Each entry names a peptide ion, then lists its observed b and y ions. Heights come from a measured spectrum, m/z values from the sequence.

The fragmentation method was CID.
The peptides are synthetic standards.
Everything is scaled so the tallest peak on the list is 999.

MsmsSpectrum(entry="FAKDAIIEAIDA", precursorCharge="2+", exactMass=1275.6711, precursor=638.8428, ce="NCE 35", mz_array=[205.082, 219.113, 318.166, 347.208, 389.203, 444.745, 462.235, 480.263, 518.246, 529.790, 533.272, 536.805, 565.309, 594.319, 631.330, 646.356, 744.414, 759.440, 815.451, 888.483, 930.478, 959.520, 1058.573, 1072.604], intensity_array=[130, 20, 100, 40, 110, 130, 40, 999, 370, 20, 100, 609, 30, 929, 170, 250, 60, 819, 10, 400, 20, 879, 40, 470], annotation=["y2", "b2", "y3", "b3", "y4", "b8^2", "b4", "b9^2", "y5", "y10^2", "b5", "b10^2", "y11^2", "b11^2", "y6", "b6", "y7", "b7", "y8", "b8", "y9", "b9", "y10", "b10"])

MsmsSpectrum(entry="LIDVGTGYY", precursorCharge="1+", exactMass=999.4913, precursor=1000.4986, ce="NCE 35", mz_array=[342.202, 345.145, 402.166, 441.271, 498.292, 503.214, 560.235, 599.340, 656.361, 659.304, 774.330, 819.425], intensity_array=[20, 20, 10, 30, 50, 50, 210, 110, 170, 240, 270, 999], annotation=["b3", "y2", "y3", "b4", "b5", "y4", "y5", "b6", "b7", "y6", "y7", "b8"])

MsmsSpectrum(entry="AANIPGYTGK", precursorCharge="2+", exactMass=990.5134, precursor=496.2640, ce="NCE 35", mz_array=[257.124, 305.182, 370.208, 425.227, 467.261, 525.267, 622.320, 687.346, 735.404, 788.394, 849.446], intensity_array=[130, 20, 460, 60, 10, 20, 999, 10, 50, 20, 90], annotation=["b3", "y3", "b4", "y8^2", "b5", "y5", "y6", "b7", "y7", "b8", "y8"])